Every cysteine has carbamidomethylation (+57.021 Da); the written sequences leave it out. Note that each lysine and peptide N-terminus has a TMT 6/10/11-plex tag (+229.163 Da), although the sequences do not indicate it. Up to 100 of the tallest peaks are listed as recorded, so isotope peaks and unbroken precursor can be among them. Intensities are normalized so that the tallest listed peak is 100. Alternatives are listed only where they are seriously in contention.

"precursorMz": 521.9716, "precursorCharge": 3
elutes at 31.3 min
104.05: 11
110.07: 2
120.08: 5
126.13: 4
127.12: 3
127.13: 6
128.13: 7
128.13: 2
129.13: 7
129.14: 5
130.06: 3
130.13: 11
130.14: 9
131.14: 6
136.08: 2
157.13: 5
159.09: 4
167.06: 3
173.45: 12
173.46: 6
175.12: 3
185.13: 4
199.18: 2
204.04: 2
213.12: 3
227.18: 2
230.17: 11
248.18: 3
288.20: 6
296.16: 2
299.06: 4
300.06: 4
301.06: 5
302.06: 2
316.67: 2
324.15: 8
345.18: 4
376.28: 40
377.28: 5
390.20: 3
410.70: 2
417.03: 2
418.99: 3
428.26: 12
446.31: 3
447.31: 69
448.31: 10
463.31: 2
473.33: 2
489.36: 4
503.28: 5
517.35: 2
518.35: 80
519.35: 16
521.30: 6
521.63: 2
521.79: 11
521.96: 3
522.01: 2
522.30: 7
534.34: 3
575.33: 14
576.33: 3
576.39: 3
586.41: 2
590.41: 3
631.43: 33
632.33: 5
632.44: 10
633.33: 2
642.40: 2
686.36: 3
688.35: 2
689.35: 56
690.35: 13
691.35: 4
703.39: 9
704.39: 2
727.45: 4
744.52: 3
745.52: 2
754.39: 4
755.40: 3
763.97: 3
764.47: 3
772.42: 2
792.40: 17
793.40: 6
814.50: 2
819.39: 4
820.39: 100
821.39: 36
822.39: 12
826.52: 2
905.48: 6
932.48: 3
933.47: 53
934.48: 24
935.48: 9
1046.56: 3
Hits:
#1 CLEGMILAAK [99%]
Mods: only the fixed ones
Error: -0.0 ppm
Share of listed intensity explained: 77%
Bond coverage: 9 of 9
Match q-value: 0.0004
Organism: Homo sapiens
Order not fixed by the main ion series: none
Peak annotations: 104.05 is imm(M), 126.13 is tag reporter, 127.12 is tag reporter, 127.13 is tag reporter, 128.13 is tag reporter, 128.13 is tag reporter, 129.13 is tag reporter, 129.14 is tag reporter, 130.13 is tag reporter, 130.14 is tag reporter, 131.14 is tag reporter, 157.13 is int(LA-CO), 185.13 is int(LA), 199.18 is int(IL-CO), 227.18 is int(IL), 230.17 is tag ion, 376.28 is y1, 377.28 is y1 M+1, 390.20 is b1, 447.31 is y2, 448.31 is y2 M+1, 503.28 is b2, 518.35 is y3, 519.35 is y3 M+1, 631.43 is y4, 632.33 is b3, 632.44 is y4 M+1, 633.33 is b3 M+1, 689.35 is b4, 690.35 is b4 M+1, 691.35 is b4 M+2, 744.52 is y5, 745.52 is y5 M+1, 792.40 is a5, 793.40 is a5 M+1, 820.39 is b5, 821.39 is b5 M+1, 822.39 is b5 M+2, 905.48 is a6, 933.47 is b6, 934.48 is b6 M+1, 935.48 is b6 M+2, 1046.56 is b7

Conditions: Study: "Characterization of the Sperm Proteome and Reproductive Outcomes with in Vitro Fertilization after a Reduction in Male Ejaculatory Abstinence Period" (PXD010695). In terms of species, the sample is from Homo sapiens. Proteins were cut into peptides with trypsin. Setup: Orbitrap Fusion, HCD.